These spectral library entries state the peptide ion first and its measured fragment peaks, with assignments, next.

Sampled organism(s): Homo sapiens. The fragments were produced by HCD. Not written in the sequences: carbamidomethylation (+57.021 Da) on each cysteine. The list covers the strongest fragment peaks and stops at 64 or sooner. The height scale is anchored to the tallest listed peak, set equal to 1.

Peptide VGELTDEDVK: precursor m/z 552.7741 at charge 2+
157.097 / 1.00 <b2>
1005.475 / 0.90 <y9>
216.134 / 0.85
706.324 / 0.84 <y6>
286.139 / 0.83 <b3>
171.113 / 0.75
86.097 / 0.68 <immonium L/I>
129.102 / 0.63 <a2>
819.408 / 0.61 <y7>
171.149 / 0.53
246.182 / 0.49 <y2>
117.066 / 0.46
908.432 / 0.46
147.113 / 0.43 <y1>
102.055 / 0.42 <immonium E>
584.986 / 0.42
197.129 / 0.41 <internal-LT-H2O>
585.651 / 0.40
480.918 / 0.38
770.896 / 0.37
597.278 / 0.30
84.081 / 0.29 <immonium K-NH3>
585.316 / 0.26
185.165 / 0.24
948.450 / 0.24 <y8>
490.257 / 0.20 <y4>
605.277 / 0.15 <y5>
729.385 / 0.15
187.071 / 0.15 <internal-GE>
827.936 / 0.15
480.588 / 0.14
685.867 / 0.14
199.109 / 0.14
744.352 / 0.13
617.830 / 0.13
244.130 / 0.13
461.150 / 0.13 <internal-TDED>
578.986 / 0.12
720.877 / 0.12
230.077 / 0.11
361.208 / 0.11 <y3>
300.156 / 0.10 <internal-GEL>
539.275 / 0.10
159.112 / 0.10
763.391 / 0.10
215.139 / 0.10 <internal-LT>
617.341 / 0.09
239.096 / 0.09
187.143 / 0.09 <internal-LT-CO>
360.100 / 0.09
720.384 / 0.09
777.138 / 0.09
1119.049 / 0.09
821.424 / 0.08
472.237 / 0.08 <y4-H2O>
376.193 / 0.08
226.119 / 0.08
502.589 / 0.08
136.076 / 0.08
243.136 / 0.07 <internal-EL>
120.081 / 0.07
176.687 / 0.07
143.119 / 0.07
86.345 / 0.07
Conf.: 0.99